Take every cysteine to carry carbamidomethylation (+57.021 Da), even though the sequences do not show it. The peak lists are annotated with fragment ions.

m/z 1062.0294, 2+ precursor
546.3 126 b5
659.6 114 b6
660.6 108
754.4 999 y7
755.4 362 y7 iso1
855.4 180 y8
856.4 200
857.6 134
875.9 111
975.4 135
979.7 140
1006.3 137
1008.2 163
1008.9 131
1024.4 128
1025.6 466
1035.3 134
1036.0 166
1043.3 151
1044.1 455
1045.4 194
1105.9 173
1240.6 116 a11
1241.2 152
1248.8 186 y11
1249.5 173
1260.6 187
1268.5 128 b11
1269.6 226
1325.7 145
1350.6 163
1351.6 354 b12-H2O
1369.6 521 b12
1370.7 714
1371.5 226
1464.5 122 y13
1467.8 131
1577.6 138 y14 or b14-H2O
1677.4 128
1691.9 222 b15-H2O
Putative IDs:
1. YALVVLDTDDYTPENPVAK, probability 90%
PTMs: none
Calculated mass: 2122.0470 Da
Error: -1.3 ppm
Bond coverage: 5 of 18
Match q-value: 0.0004
Protein: Uncharacterized protein (KP509_34G007800, A0A8T2QIT8)
Residues: 99-117
Taxon: Ceratopteris richardii
Neutral mass: 2122.044 Da
Stretches of unproven order: Y1-V5, D7-T8, D9-Y11, P13-K19

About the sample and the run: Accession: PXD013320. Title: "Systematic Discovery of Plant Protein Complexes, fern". This one is from Ceratopteris richardii. Conditions of this sample: run type: fraction series; material: frond extract; extract: native extract, size exclusion chromatography. The peptides result from digestion with trypsin. Which instrument? Orbitrap Fusion. Fragment tolerance: 0.5 m/z.